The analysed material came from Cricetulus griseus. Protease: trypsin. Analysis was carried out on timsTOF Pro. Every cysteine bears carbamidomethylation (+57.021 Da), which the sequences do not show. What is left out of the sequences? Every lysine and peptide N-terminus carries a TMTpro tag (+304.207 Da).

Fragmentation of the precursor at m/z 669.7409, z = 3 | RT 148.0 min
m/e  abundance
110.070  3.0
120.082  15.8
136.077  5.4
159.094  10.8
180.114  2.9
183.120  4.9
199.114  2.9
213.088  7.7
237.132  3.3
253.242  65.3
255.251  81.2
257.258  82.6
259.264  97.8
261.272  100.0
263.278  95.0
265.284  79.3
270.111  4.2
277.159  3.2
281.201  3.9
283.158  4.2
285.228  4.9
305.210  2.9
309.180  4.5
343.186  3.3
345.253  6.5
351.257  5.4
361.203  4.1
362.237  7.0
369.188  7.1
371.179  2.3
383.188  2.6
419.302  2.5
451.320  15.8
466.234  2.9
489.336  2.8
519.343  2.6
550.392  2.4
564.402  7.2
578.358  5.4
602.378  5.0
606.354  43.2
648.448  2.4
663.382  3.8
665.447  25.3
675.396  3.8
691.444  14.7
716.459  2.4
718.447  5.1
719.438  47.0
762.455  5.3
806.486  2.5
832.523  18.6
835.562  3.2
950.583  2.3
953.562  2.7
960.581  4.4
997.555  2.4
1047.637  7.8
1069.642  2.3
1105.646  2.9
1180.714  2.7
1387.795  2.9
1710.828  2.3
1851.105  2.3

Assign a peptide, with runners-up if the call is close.
GPFLIQPDGITLK
ID confidence: almost certain, 99%

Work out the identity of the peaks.
mz,ion
120.082,imm. F
362.237,b1
451.320,y1
564.402,y2
578.358,a3
606.354,b3
665.447,y3
691.444,a4
719.438,b4
832.523,b5
835.562,y5
950.583,y6
960.581,b6
1047.637,y7